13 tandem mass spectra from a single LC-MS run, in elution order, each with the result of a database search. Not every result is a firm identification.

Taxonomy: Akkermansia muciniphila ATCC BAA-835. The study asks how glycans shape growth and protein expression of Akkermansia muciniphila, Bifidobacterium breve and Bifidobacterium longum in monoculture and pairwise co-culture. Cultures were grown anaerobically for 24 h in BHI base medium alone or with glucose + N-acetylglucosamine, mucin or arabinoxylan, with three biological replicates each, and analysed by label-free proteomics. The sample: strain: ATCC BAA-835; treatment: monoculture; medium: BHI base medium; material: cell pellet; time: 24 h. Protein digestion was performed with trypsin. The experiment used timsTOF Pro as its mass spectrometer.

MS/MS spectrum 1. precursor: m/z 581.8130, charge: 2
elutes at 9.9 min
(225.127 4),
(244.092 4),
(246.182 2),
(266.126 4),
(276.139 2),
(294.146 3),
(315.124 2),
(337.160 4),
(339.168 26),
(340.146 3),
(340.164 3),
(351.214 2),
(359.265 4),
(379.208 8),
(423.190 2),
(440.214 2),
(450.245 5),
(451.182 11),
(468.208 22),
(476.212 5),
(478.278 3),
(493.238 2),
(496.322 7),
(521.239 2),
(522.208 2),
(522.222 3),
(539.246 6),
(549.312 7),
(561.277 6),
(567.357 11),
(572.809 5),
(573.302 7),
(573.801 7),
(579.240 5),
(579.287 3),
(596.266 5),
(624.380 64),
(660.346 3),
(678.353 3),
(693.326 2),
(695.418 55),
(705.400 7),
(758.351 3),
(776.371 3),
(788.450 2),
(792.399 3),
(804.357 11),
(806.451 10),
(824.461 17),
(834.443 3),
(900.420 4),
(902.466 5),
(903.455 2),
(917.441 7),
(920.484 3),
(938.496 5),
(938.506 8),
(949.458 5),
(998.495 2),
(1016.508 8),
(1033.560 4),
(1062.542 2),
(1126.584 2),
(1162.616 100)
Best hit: (pyro)-ELNEAGAHIVK, probability 0.70
Fragment ions: b2 at 225.127; internal NE at 244.092; y2 at 246.182; internal GAH at 266.126; internal AGAH at 337.160; b3 at 339.168; y3 at 359.265; internal GAHI at 379.208; a4 at 440.214; b4-NH3 at 451.182; b4 at 468.208; y4 at 496.322; b5-H2O at 521.239; b5-NH3 at 522.222; b5 at 539.246; y5 at 567.357; parent-H2O++ at 572.809; parent-NH3++ at 573.302; parent-NH3++ 13C at 573.801; b6-NH3 at 579.240; b6 at 596.266; y6 at 624.380; y7 at 695.418; a8 at 776.371; b8 at 804.357; y8-H2O at 806.451; y8 at 824.461; b9-NH3 at 900.420; b9 at 917.441; y9-H2O at 920.484; y9 at 938.506; b10-H2O at 998.495; b10 at 1016.508; y10-H2O at 1033.560; parent at 1162.616

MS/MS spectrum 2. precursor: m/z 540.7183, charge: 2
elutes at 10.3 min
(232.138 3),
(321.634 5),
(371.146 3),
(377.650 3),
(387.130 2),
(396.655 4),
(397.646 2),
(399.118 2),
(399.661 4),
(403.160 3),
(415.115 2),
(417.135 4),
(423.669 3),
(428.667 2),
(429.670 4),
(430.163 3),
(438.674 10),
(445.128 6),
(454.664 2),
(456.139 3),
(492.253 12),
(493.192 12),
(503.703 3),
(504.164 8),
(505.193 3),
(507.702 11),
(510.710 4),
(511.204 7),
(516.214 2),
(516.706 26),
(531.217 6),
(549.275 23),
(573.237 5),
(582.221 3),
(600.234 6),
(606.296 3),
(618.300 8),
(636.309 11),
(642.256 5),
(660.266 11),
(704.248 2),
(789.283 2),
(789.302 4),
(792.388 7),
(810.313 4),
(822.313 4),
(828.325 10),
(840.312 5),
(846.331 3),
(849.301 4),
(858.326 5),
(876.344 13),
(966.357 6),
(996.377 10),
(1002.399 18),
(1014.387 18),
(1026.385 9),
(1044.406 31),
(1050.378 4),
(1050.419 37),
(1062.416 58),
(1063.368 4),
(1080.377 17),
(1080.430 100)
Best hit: GFSESGPYGR with an aluminium ion in place of three protons (+23.958 Da); the site is not settled, probability 0.90
Fragment ions: y2 at 232.138; a4 at 417.135; y8-H2O++ at 429.670; y8-NH3++ at 430.163; y8++ at 438.674; b4 at 445.128; y4 at 492.253; y9-NH3++ at 503.703; y5 at 549.275; y6-H2O at 618.300; y6 at 636.309; y7 at 789.302; b8 at 849.301; y8-H2O at 858.326; y8 at 876.344; parent at 1080.430

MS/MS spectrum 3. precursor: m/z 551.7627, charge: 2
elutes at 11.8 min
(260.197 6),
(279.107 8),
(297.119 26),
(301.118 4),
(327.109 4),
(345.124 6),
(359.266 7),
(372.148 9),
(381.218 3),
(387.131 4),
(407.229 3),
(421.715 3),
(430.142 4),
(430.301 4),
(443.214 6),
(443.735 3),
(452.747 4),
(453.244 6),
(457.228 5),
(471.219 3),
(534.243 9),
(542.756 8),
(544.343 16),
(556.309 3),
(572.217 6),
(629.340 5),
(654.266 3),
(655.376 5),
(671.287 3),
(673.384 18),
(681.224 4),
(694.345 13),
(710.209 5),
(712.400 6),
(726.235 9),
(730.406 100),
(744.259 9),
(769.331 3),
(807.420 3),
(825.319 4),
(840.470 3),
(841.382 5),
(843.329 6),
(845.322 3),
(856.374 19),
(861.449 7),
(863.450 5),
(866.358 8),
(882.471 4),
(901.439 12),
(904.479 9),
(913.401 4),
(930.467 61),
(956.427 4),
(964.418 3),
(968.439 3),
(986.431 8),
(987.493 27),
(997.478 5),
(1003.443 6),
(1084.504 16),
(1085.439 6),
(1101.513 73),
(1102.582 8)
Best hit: DGS(-h2o)MGENAVLK, probability 0.85
Bonds covered: 10 of 10; Order not shown by the fragments: none
Fragment ions: y2 at 260.197; y3 at 359.266; internal S(-h2o)MGE at 387.131; b5 at 430.142; y4 at 430.301; y9-NH3++ at 457.228; parent-H2O++ at 542.756; y5 at 544.343; y6-H2O at 655.376; y6 at 673.384; y7-H2O at 712.400; y7 at 730.406; b8 at 744.259; b9-H2O at 825.319; b9 at 843.329; y8 at 861.449; y9 at 930.467; b10 at 956.427; y10 at 987.493

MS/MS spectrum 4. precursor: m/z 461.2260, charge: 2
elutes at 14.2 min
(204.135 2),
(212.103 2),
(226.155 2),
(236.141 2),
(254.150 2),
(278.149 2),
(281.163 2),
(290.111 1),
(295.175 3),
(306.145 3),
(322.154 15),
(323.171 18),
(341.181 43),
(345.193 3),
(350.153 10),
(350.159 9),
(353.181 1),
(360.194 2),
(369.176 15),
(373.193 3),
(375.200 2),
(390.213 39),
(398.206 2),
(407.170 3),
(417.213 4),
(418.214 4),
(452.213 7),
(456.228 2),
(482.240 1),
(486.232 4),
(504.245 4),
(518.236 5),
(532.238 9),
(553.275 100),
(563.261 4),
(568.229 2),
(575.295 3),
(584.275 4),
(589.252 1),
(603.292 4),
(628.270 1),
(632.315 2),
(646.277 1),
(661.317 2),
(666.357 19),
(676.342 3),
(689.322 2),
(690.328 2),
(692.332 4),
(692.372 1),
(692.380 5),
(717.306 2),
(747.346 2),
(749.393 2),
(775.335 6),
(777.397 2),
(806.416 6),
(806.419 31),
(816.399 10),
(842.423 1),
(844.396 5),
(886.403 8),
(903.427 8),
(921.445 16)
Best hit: DGT(-h2o)IYWGK, probability 0.85
Bonds covered: 7 of 7; Order not shown by the fragments: none
Fragment ions: y2 at 204.135; internal GT(-h2o)I at 254.150; a4 at 341.181; b4 at 369.176; y6++ at 375.200; y3 at 390.213; internal YWG at 407.170; internal GT(-h2o)IY at 417.213; parent-H2O++ at 452.213; a5 at 504.245; b5 at 532.238; y4 at 553.275; y5 at 666.357; a7 at 747.346; y6 at 749.393; b7 at 775.335; y7 at 806.419; parent at 921.445

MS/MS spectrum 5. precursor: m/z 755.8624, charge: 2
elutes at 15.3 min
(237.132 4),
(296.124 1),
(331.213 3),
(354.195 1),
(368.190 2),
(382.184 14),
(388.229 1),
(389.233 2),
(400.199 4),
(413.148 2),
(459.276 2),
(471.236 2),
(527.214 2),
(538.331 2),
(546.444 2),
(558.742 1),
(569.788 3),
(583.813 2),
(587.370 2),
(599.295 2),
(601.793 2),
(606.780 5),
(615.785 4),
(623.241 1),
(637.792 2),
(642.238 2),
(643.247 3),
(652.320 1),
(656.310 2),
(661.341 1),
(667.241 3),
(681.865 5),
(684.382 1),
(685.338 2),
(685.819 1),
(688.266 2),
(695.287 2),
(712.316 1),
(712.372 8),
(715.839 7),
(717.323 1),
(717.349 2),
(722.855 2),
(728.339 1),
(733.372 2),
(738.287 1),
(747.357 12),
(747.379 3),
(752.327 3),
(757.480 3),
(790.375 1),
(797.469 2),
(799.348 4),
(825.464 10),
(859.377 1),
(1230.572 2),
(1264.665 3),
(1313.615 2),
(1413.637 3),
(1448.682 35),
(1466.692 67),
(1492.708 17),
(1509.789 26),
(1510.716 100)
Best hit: HVYAQIIDDTVGR with an aluminium ion in place of three protons (+23.958 Da) (unlocalised), probability 0.90
Fragment ions: b2 at 237.132; y3 at 331.213; b3-H2O at 382.184; b3 at 400.199; b4 at 471.236; b5 at 599.295; y11++ at 637.792; a6 at 684.382; b6 at 712.372; parent-NH3++ at 747.357; a7 at 797.469; y7 at 799.348; b7 at 825.464; parent at 1510.716

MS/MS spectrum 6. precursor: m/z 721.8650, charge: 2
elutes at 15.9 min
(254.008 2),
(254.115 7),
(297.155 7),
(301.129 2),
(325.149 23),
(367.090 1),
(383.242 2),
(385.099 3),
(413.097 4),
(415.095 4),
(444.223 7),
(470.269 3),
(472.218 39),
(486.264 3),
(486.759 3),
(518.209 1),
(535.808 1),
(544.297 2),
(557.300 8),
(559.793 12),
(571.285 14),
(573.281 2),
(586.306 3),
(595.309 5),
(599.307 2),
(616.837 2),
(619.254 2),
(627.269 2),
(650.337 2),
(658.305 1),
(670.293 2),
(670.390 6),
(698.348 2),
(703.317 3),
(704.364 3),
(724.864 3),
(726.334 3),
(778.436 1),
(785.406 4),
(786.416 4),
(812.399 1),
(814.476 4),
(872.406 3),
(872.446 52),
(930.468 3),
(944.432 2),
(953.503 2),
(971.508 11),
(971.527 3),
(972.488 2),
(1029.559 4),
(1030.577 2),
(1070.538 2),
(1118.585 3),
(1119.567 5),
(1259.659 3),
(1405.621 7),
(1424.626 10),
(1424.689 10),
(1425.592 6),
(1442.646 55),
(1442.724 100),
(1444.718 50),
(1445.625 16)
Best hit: (pyro)-EAAAFVSDISSHVK, probability 0.75
Fragment ions: b3 at 254.115; a4 at 297.155; b4 at 325.149; y3 at 383.242; a5 at 444.223; y4 at 470.269; b5 at 472.218; y9++ at 486.264; y5 at 557.300; y10++ at 559.793; b6 at 571.285; y11-H2O++ at 586.306; y11++ at 595.309; y6 at 670.390; y7 at 785.406; y7 13C at 786.416; y8 at 872.446; y9-H2O at 953.503; y9 at 971.508; y10 at 1118.585; parent at 1442.724

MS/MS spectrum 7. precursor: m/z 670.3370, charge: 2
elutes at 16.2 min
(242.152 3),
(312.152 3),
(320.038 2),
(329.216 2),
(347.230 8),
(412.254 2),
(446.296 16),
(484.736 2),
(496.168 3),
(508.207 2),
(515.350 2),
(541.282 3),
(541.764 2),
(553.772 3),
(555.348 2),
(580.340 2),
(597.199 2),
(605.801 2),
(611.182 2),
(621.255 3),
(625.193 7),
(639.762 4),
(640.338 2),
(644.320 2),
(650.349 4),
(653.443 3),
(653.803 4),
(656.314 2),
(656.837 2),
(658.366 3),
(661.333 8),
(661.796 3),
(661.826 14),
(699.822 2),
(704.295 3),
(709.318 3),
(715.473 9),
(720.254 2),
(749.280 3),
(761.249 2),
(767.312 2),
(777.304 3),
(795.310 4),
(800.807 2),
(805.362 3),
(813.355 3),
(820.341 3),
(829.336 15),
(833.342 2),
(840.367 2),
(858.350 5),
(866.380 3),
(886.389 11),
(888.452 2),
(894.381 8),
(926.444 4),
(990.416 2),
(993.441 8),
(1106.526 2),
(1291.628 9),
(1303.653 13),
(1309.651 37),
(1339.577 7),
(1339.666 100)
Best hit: LENDEGIVVLSK, carrying an aluminium ion in place of three protons (+23.958 Da) at an undetermined site, probability 0.90
Fragment ions: y3-H2O at 329.216; y3 at 347.230; y4 at 446.296; b4 at 496.168; b5 at 625.193; parent-H2O++ at 661.333; parent-NH3++ at 661.826; y7 at 715.473; a7 at 767.312; b7-H2O at 777.304; b7 at 795.310; a8 at 866.380; b8 at 894.381; b9 at 993.441; b10 at 1106.526; parent at 1339.666

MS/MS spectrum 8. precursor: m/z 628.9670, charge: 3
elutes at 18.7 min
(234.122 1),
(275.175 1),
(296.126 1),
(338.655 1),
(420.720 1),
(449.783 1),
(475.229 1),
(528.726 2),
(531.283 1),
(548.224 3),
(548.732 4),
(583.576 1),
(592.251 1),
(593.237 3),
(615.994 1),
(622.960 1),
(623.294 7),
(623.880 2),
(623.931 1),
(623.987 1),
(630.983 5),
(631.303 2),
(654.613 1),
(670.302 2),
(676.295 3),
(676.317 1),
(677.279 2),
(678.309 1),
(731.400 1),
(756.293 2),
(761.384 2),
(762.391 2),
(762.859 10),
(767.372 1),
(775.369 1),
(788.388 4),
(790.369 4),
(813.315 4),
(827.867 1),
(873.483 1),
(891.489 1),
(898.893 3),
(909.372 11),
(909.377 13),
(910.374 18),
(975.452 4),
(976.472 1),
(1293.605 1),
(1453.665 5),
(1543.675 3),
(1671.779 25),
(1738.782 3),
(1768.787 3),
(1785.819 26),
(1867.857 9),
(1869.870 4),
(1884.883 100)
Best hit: VNFAVTQQEWIQQAGK and a calcium ion in place of two protons (+37.947 Da), position not fixed by the fragments, probability 0.40
Fragment ions: y3 at 275.175; parent-H2O+++ at 622.960; parent-NH3+++ at 623.294; y13++ at 762.859; y12 at 1453.665; y14 at 1671.779; b15 at 1738.782; y15-NH3 at 1768.787; y15 at 1785.819; parent at 1884.883

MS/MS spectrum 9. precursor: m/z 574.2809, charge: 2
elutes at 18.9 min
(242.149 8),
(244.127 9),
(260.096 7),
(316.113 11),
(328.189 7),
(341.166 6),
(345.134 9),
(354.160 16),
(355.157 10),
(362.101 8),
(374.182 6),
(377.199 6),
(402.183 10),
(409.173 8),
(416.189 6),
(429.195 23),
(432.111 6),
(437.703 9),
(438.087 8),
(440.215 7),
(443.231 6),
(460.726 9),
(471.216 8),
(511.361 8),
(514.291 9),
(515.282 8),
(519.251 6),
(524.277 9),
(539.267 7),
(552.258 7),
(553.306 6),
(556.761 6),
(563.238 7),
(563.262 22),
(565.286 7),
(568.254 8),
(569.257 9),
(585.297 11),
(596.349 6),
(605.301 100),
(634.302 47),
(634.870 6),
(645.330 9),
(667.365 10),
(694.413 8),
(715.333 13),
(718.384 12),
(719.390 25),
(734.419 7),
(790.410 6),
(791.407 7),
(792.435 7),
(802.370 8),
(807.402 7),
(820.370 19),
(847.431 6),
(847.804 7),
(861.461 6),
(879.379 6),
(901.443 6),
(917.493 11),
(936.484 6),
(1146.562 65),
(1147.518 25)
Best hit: LDVWAGETEK, probability 0.60
Fragment ions: b3 at 328.189; y3 at 377.199; y7-NH3++ at 402.183; y5 at 563.262; parent-H2O++ at 565.286; b5 at 585.297; y6 at 634.302; y7-H2O at 802.370; y7 at 820.370; y8-H2O at 901.443

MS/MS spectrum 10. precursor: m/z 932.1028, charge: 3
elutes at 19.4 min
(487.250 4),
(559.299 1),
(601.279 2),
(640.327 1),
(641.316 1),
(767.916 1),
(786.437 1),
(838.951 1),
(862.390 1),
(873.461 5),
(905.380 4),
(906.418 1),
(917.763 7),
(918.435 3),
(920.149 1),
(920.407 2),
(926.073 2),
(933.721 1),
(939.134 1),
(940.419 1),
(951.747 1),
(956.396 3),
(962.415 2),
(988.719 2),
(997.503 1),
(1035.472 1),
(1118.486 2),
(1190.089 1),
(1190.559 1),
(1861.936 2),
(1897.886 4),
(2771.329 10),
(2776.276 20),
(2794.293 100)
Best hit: NTAEGYNVATDKYEDLLSAGVVDPTK + an aluminium ion in place of three protons (+23.958 Da) (site open), probability 0.40
Fragment ions: y5 at 559.299; y8 at 786.437; y9 at 873.461; b9 at 920.407; b21++ at 1118.486; y22++ at 1190.089; parent at 2794.293

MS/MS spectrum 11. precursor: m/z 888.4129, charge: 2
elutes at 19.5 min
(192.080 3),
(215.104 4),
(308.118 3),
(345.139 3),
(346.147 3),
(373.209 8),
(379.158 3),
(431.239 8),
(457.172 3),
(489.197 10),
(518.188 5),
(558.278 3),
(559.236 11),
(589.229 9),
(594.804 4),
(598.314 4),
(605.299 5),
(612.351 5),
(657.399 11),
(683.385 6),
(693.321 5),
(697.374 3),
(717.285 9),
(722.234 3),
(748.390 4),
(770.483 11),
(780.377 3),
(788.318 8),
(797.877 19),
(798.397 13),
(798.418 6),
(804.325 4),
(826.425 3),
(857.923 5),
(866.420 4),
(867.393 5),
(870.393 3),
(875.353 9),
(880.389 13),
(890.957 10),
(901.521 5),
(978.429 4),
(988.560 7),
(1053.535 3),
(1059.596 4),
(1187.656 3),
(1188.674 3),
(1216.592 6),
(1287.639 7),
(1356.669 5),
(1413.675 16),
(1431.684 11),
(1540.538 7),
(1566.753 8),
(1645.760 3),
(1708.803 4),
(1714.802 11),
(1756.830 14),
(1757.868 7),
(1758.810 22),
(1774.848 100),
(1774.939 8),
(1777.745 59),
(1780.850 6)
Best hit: LTHIFADPTGYASGYY, probability 0.99
Bonds covered: 8 of 15; Cleavage: one end was not made by the enzyme; Order not shown by the fragments: L1-F5, P8-G10, S13-G14
Fragment ions: y2 at 345.139; y4 at 489.197; b5 at 612.351; b6 at 683.385; b15++ at 797.877; b7 at 798.418; y9 at 978.429; b10 at 1053.535; b11 at 1216.592; b12 at 1287.639; b13-H2O at 1356.669; b14-H2O at 1413.675; b14 at 1431.684

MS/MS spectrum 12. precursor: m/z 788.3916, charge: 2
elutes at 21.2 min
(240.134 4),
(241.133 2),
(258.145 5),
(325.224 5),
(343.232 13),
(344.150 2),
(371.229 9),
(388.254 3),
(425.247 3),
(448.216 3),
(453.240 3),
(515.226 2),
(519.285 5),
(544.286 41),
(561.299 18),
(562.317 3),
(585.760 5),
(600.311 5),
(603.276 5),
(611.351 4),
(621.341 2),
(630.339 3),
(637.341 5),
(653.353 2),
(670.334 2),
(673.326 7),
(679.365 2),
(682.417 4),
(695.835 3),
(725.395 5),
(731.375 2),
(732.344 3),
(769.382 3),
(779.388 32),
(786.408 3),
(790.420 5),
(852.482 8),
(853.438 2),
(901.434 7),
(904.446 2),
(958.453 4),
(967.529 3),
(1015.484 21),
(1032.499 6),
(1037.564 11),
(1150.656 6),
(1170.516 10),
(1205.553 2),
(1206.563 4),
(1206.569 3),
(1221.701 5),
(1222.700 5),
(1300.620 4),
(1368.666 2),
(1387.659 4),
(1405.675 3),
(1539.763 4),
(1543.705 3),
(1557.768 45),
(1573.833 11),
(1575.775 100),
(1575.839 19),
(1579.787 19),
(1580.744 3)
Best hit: IGSLW(kyn)GGDLEPGGWK, probability 0.90
Bonds covered: 9 of 14; Order not shown by the fragments: I1-G2, P11-K15
Fragment ions: b3-H2O at 240.134; b3 at 258.145; a4 at 343.232; b4 at 371.229; internal GSLW(kyn) at 448.216; y5 at 544.286; b5 at 561.299; b6-H2O at 600.311; y11++ at 603.276; y6 at 673.326; y7-NH3 at 769.382; parent-H2O++ at 779.388; y7 at 786.408; y8 at 901.434; y9 at 958.453; y10 at 1015.484; b10 at 1032.499; y11 at 1205.553; y12-H2O at 1300.620; y13-H2O at 1387.659; y13 at 1405.675; parent at 1575.775

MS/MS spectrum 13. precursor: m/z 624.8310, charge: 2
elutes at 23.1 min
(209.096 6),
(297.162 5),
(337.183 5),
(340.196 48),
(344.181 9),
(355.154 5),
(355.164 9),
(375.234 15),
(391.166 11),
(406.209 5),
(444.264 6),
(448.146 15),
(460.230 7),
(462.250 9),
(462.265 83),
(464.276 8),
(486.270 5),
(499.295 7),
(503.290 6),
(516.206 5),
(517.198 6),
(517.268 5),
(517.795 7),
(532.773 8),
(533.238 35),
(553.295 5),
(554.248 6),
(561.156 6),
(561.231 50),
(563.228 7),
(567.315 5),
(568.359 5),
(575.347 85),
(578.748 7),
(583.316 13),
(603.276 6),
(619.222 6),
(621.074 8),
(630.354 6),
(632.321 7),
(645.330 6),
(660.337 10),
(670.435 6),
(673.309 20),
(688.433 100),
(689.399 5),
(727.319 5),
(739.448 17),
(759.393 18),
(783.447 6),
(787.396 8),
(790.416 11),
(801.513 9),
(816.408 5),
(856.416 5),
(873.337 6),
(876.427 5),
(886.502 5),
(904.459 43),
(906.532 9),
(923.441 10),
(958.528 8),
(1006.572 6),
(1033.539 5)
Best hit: AAGPC(triox)LLLSVTR, probability 0.80
Fragment ions: y3 at 375.234; b5 at 448.146; y4 at 462.265; a6 at 533.238; b6 at 561.231; y5 at 575.347; y6 at 688.433; b8 at 787.396; y7 at 801.513; b9-H2O at 856.416